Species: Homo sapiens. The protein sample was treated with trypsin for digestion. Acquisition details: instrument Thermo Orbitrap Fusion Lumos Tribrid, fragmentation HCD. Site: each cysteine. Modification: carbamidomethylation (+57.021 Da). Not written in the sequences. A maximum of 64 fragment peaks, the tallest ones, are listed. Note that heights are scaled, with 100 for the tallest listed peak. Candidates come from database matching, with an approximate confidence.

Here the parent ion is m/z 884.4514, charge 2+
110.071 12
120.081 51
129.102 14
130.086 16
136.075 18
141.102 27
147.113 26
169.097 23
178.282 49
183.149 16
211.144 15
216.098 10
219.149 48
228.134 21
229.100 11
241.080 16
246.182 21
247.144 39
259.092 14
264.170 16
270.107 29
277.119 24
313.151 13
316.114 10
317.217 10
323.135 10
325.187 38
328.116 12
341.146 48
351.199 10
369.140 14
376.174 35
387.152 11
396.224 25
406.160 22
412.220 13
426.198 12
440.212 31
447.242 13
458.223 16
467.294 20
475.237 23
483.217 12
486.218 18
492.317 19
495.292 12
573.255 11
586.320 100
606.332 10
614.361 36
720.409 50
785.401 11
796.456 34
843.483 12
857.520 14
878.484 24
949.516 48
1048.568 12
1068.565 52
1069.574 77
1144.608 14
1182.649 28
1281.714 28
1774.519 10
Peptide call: VFEESQVAGTPMFVVK (prob. 99%)
Modified residues: none | Precursor error: -1.7 ppm | Matched intensity: 28% | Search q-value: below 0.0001 | From protein: Elongation factor 2 (EEF2, P13639)
Annotated peaks: F immonium = 120.081; y1-18 = 129.102; y1-17 = 130.086; y1 = 147.113; a2 = 219.149; int(VAG) = 228.134; y2 = 246.182; b2 = 247.144; int(FEE) = 406.160; int(PMFV) = 475.237; y4 = 492.317; y5-17 = 606.332; y6 = 720.409; y8 = 878.484; y9 = 949.516